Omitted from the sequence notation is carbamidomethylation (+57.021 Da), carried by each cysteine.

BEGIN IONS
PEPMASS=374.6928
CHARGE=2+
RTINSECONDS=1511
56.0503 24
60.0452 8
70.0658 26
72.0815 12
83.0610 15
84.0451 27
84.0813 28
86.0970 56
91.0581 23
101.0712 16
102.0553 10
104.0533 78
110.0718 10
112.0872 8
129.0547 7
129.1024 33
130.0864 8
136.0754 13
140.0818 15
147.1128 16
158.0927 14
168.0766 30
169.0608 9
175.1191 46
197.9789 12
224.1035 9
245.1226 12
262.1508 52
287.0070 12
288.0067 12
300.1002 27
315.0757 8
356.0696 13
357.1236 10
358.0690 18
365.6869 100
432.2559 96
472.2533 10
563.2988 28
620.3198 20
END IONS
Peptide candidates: {"QGMGLSR": "confident, 99%"}
Mods: none
Formula: C29H53N11O10S
Precursor error: +1.7 ppm
Explained intensity: 66%
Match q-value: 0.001
Source protein: Cytospin-A (SPECC1L, Q69YQ0)
Protein positions: 823-829
Organism: Homo sapiens
Observed mass: 747.371 Da
Interpreted peaks: y1 175.12, y2 262.15, y4 432.26, y5 563.30, y6 620.32, y2-NH3 245.12, b2-H2O 168.08, b2-NH3 169.06, b3-NH3 300.10, b4-NH3 357.12, a1 101.07, a2 158.09, precursor-H2O 2+ 365.69, Imm-S 60.05, Imm-Q-NH3 84.05, Imm-L/I 86.10, Imm-M 104.05, Imm-R-NH3 112.09

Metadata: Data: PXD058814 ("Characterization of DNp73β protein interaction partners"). Sampled organism(s): Homo sapiens. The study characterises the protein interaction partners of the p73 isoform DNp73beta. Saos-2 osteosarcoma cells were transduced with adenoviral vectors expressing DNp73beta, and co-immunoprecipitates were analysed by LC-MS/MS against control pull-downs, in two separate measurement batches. Experimental condition: strain: Saos-2; material: cells; extract: co-immunoprecipitate. Digestion enzyme: trypsin. Instrument: Q Exactive HF, HCD.